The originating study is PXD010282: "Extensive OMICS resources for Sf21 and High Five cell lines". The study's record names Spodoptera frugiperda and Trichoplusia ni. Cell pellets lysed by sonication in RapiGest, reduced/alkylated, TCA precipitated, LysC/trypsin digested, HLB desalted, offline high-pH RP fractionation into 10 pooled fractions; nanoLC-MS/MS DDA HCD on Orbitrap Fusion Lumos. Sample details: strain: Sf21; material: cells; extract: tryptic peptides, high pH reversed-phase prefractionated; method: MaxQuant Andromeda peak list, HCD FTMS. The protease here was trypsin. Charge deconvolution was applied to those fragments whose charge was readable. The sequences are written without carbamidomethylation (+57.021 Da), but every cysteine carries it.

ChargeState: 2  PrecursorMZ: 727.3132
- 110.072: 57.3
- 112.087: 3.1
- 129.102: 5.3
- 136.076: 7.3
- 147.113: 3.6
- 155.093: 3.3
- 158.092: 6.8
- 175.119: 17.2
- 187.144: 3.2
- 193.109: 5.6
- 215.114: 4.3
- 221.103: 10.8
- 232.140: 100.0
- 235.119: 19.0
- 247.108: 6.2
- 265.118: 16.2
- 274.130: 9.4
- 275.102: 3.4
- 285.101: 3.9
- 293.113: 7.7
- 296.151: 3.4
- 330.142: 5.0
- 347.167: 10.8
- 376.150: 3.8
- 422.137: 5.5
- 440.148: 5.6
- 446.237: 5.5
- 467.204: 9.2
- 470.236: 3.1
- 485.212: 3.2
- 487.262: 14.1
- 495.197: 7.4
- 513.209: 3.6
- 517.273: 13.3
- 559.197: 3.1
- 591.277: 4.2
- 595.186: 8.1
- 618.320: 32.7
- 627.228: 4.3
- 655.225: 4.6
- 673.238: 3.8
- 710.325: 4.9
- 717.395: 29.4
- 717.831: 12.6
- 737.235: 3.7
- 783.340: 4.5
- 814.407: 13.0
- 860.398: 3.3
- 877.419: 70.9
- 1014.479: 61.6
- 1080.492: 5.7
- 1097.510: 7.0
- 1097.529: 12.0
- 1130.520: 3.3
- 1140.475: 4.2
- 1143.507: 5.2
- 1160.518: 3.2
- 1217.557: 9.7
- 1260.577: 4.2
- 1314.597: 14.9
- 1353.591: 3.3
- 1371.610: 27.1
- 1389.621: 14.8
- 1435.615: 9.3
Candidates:
- EYM[Oxidation]HCVTAVDGR [99%]
Molecular formula: C59H92N18O21S2 | Theoretical neutral mass: 1452.6126 Da | Precursor error: -0.5 ppm | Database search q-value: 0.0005 | Neutral mass: 1452.612 Da | Stretches of unproven order: E1-Y2
Identified fragments: y1 175.119; y2 232.140; y3 347.167; y4 446.237; y5 517.273; y6 618.320; y7 717.395; y8 877.419; y9 1014.479; b2 293.113; b3 440.148; b5 737.235; y1-NH3 158.092; y2-NH3 215.114; y3-NH3 330.142; y8-NH3 860.398; y10-CH4SO 1097.510; y10-H2O 1143.507; y11-CH4SO 1260.577; b2-H2O 275.102; b3-CH4SO 376.150; b3-H2O 422.137; b4-CH4SO 513.209; b4-H2O 559.197; b5-CH4SO 673.238; a2 265.118; internal M[Oxidation]H 285.101; immonium H 110.072; immonium R-NH3 112.087; immonium Y 136.076